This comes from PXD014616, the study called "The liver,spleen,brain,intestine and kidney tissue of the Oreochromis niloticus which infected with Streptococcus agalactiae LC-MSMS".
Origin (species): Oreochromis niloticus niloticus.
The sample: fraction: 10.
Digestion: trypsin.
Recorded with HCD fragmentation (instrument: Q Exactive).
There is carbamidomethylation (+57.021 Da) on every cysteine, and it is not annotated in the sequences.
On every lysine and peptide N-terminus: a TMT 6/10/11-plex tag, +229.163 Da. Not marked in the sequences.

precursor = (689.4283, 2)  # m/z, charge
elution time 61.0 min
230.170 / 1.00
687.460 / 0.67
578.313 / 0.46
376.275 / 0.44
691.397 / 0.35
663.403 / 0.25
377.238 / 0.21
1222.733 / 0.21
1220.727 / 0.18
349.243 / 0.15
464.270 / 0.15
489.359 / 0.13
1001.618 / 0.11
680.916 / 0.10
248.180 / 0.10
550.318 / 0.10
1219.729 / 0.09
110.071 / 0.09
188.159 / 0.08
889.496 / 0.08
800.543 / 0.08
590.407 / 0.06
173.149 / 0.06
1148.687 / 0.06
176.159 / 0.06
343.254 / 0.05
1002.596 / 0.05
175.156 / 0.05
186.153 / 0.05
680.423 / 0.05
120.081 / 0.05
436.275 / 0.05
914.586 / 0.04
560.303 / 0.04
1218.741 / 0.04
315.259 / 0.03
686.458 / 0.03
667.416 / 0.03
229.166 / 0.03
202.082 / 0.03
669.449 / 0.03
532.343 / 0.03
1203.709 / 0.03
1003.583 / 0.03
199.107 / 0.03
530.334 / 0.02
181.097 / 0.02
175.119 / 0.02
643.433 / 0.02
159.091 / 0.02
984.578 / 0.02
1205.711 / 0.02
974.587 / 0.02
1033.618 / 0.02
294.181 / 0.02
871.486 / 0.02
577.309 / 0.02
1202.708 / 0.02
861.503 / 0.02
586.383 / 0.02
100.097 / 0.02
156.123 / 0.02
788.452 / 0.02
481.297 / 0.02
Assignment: FSNLPTIK, probability 0.99
Modifications: only the fixed ones; Formula: C59[13C]8H110N12[15N]2O16; Calculated monoisotopic mass: 1376.8433 Da; Share of listed intensity explained: 74%; Cleavages seen: 7 of 7; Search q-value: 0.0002; Protein: Collagen type VI alpha 3 chain (COL6A3, A0A669BIT2); Observed mass: 1376.842 Da; Order not fixed by the main ion series: none
Labelled peaks: 376.275 -> y1, 489.359 -> y2, 590.407 -> y3, 687.460 -> y4, 800.543 -> y5, 914.586 -> y6, 1001.618 -> y7, 377.238 -> b1, 464.270 -> b2, 578.313 -> b3, 691.397 -> b4, 788.452 -> b5, 889.496 -> b6, 669.449 -> y4-H2O, 560.303 -> b3-H2O, 871.486 -> b6-H2O, 984.578 -> b7-H2O, 349.243 -> a1, 436.275 -> a2, 550.318 -> a3, 663.403 -> a4, 861.503 -> a6, 680.423 -> p-H2O++, 680.916 -> p-NH3++, 181.097 -> int. PT-H2O, 199.107 -> int. PT, 202.082 -> int. SN, 120.081 -> immonium F, 230.170 -> cleaved tag